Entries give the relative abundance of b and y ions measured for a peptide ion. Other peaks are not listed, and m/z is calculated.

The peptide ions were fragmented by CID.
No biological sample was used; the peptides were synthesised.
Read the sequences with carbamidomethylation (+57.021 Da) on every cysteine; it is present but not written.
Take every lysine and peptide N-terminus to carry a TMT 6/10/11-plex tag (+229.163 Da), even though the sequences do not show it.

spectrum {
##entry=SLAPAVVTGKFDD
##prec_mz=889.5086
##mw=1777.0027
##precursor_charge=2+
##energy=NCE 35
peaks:
317.202(140) [b1]; 430.286(290) [b2]; 501.323(620) [b3]; 598.376(20) [b4]; 639.351(20) [y10²⁺];
669.413(100) [b5]; 691.942(170) [b10²⁺]; 753.398(30) [y4]; 765.476(80) [b11²⁺]; 768.482(170) [b6];
810.419(110) [y5]; 822.990(1000) [b12²⁺]; 867.550(190) [b7]; 911.467(160) [y6]; 968.598(50) [b8];
1010.536(180) [y7]; 1109.604(70) [y8]; 1180.641(30) [y9]; 1277.694(820) [y10]; 1348.731(160) [y11];
1461.815(60) [y12]
}

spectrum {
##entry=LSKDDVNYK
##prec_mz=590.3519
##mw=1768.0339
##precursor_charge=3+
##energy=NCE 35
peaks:
343.254(40) [b1]; 376.276(80) [y1]; 394.276(20) [b3²⁺]; 430.286(20) [b2]; 451.789(530) [b4²⁺];
509.303(1000) [b5²⁺]; 539.339(90) [y2]; 558.837(80) [b6²⁺]; 615.858(110) [b7²⁺]; 653.382(90) [y3];
670.385(20) [y7²⁺]; 697.390(70) [b8²⁺]; 713.901(190) [y8²⁺]; 752.450(470) [y4]; 867.477(170) [y5];
902.571(10) [b4]; 982.504(20) [y6]; 1017.598(20) [b5]
}

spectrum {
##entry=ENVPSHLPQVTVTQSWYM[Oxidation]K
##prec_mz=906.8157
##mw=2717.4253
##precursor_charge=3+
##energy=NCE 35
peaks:
343.691(50) [y3²⁺]; 359.213(40) [b1]; 376.276(140) [y1]; 447.238(200) [b6²⁺]; 473.256(150) [b2];
503.780(150) [b7²⁺]; 523.311(90) [y2]; 544.276(70) [y6²⁺]; 552.306(20) [b8²⁺]; 572.324(200) [b3];
594.800(20) [y7²⁺]; 616.335(210) [b9²⁺]; 644.334(20) [y8²⁺]; 665.869(350) [b10²⁺]; 669.377(30) [b4];
686.374(250) [y3]; 716.393(80) [b11²⁺]; 744.392(50) [y10²⁺]; 756.409(440) [b5]; 765.927(290) [b12²⁺];
808.421(140) [y11²⁺]; 816.451(240) [b13²⁺]; 856.948(740) [y12²⁺]; 872.454(310) [y4]; 880.481(370) [b14²⁺];
893.468(230) [b6]; 923.997(140) [b15²⁺]; 959.486(360) [y5]; 982.019(10) [y14²⁺]; 1006.552(1000) [b7];
1017.036(110) [b16²⁺]; 1025.535(30) [y15²⁺]; 1074.062(40) [y16²⁺]; 1087.544(230) [y6]; 1098.568(210) [b17²⁺];
1123.596(30) [y17²⁺]; 1172.086(100) [b18²⁺]; 1180.617(20) [y18²⁺]; 1188.592(470) [y7]; 1231.663(20) [b9];
1287.661(120) [y8]; 1330.732(30) [b10]; 1388.708(180) [y9]; 1431.779(10) [b11]; 1487.777(40) [y10];
1530.848(20) [b12]; 1615.835(10) [y11]; 1712.888(90) [y12]
}